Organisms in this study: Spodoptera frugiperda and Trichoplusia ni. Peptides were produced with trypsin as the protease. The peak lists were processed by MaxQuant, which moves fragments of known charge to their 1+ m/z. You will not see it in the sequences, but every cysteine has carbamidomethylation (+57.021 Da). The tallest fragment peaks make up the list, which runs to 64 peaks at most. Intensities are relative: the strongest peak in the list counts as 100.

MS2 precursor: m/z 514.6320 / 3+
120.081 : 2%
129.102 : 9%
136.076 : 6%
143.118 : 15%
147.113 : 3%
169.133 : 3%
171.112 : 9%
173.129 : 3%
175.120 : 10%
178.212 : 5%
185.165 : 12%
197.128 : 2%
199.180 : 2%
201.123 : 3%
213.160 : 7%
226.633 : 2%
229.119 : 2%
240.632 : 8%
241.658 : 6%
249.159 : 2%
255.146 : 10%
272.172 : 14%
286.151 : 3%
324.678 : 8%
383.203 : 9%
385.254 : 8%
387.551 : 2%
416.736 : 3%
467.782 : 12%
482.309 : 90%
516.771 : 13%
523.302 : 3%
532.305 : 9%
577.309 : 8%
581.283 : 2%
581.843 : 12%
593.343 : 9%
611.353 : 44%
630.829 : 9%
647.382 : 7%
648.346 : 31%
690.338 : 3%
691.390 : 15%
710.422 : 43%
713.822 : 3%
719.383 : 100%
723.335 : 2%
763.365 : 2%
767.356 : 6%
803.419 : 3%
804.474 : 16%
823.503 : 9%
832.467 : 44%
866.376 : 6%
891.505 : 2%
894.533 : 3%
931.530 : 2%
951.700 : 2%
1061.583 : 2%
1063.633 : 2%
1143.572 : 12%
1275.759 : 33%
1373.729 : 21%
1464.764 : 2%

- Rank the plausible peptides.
  REPPPAALVEPIPR (secure)

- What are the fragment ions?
  - y1, 175.120
- int(LV-CO), 185.165
- int(VE-CO), 201.123
- int(LV), 213.160
- int(VE), 229.119
- b4^2+, 240.632
- y4^2+, 241.658
- y2-NH3, 255.146
- y2, 272.172
- b2, 286.151
- b6^2+, 324.678
- b3, 383.203
- y3, 385.254
- b8^2+, 416.736
- y4, 482.309
- y10-NH3^2+, 523.302
- b5, 577.309
- y5-H2O, 593.343
- y5, 611.353
- b6, 648.346
- a7, 691.390
- y6, 710.422
- b7, 719.383
- a8, 804.474
- y7, 823.503
- b8, 832.467
- y8, 894.533
- b9, 931.530

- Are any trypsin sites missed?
  1, on the C-terminal side of R1.